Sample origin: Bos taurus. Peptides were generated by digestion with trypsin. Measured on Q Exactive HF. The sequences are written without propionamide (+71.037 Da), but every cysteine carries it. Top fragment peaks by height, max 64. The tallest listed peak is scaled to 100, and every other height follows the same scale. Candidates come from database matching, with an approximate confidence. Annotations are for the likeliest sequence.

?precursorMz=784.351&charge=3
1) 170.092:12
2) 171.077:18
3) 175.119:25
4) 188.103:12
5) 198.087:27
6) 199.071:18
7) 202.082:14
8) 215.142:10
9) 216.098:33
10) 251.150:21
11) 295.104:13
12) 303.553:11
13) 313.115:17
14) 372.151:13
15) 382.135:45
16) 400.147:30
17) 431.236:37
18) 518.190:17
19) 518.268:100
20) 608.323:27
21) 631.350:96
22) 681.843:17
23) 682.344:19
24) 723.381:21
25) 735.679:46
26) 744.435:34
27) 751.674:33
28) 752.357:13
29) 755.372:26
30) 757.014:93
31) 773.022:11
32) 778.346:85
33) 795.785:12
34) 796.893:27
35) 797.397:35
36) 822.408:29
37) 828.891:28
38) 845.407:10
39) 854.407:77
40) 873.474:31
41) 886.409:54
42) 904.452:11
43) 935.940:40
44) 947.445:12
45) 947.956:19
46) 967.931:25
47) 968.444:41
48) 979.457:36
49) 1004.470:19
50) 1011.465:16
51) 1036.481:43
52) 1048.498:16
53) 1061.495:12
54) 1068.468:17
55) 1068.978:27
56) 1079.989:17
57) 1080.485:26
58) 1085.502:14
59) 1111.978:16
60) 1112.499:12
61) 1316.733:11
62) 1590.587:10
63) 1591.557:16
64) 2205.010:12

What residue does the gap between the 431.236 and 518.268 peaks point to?
The gap comes to 87.032. The residue that fits is serine (S), residue mass 87.032.

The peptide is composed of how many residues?
It contains 20 residues.

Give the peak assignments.
  175.119 y1
  431.236 y4
  518.268 y5
  631.350 y6
  744.435 y7
  873.474 y8
  608.323 y11++
  681.843 y12++
  755.372 y13++
  828.891 y14++
  886.409 y15++
  967.931 y16++
  1011.465 y17++
  1068.468 y18++
  1111.978 y19++
  216.098 b2
  723.381 y13-CH4SO++
  796.893 y14-CH4SO++
  854.407 y15-CH4SO++
  935.940 y16-CH4SO++
  979.457 y17-CH4SO++
  1036.481 y18-CH4SO++
  1079.989 y19-CH4SO++
  198.087 b2-H2O
  199.071 b2-NH3
  313.115 b3-NH3
  400.147 b4-NH3
  1590.587 b13-NH3
  795.785 b13-NH3++
  188.103 a2
  778.346 p-H2O+++
  202.082 int SN
  682.344 y12++ M+1
  797.397 y14-CH4SO++ M+1
  1068.978 y18++ M+1
  1080.485 y19-CH4SO++ M+1

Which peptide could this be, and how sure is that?
QSNSYDM(+15.99)FM(+15.99)RGEEILSGAQR [almost certain]

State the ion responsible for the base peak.
The peak at m/z 518.268 comes from y5, that is, the last 5 residues (SGAQR), charge 1+.

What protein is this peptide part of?
Aspartate--tRNA ligase, cytoplasmic (DARS1, Q3SYZ4), residues 412 to 431.

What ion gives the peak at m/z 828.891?
The peak at m/z 828.891 belongs to y14++, i.e. the last 14 residues (MFMRGEEILSGAQR), charge 2+.

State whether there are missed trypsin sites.
After R10; 1 in total.